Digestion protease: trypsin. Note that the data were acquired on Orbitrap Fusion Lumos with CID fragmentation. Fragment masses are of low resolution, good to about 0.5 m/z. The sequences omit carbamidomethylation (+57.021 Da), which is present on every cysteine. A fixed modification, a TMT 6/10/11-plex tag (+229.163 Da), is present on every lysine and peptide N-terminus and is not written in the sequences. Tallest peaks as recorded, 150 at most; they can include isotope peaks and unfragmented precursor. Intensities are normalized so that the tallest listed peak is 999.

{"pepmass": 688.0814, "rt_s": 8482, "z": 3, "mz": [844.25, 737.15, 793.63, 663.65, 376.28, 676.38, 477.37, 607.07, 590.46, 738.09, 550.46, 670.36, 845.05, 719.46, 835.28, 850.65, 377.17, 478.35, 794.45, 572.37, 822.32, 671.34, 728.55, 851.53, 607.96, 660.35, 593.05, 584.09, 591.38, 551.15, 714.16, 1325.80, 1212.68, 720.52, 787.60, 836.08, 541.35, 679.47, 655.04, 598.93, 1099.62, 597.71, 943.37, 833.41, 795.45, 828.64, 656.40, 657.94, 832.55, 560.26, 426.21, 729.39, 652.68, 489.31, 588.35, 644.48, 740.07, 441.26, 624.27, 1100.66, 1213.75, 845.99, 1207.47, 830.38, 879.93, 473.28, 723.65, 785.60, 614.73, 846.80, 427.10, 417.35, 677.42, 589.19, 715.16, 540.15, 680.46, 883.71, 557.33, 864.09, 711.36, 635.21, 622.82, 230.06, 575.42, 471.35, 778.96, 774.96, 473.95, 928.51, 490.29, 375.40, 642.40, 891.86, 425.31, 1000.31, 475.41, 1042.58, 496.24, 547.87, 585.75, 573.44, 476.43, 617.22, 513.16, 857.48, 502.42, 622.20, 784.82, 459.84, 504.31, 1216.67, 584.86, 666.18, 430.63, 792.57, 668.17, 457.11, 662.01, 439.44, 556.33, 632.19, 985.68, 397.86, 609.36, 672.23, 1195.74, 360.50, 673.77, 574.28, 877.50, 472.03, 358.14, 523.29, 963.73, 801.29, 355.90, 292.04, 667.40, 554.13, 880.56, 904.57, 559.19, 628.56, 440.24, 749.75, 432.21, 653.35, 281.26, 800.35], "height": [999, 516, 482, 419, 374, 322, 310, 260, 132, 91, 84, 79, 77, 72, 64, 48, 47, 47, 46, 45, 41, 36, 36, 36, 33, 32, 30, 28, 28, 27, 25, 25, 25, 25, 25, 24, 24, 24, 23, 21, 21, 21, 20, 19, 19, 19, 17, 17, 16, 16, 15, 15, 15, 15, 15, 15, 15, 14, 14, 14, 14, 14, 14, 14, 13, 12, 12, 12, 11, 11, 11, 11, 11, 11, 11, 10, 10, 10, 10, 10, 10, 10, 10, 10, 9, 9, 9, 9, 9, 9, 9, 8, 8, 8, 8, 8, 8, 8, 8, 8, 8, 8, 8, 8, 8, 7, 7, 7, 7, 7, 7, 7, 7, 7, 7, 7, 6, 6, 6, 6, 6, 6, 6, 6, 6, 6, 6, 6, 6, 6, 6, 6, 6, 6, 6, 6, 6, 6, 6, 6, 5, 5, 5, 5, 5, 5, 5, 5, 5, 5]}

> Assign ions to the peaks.
376.28 [y1 +K] | 477.37 [y2 +T] | 590.46 [y3 +L] | 850.65 [y5 +LF] | 1099.62 [b8] | 550.46 [b8^2+] | 1212.68 [b9 +I] | 607.07 [b9^2+] | 1325.80 [b10 +L] | 663.65 [b10^2+] | 737.15 [b11^2+ +F] | 793.63 [b12^2+ +L] | 844.25 [b13^2+ +T] | 572.37 [y3-18] | 719.46 [y4-18] | 787.60 [y12-18^2+] | 541.35 [b8-18^2+] | 377.17 [y1 M+1] | 478.35 [y2 M+1] | 573.44 [y3-18 M+1] | 591.38 [y3 M+1] | 1100.66 [b8 M+1] | 1213.75 [b9 M+1]

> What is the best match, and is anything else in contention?
QIQSLENGILFLTK
Match probability: 99%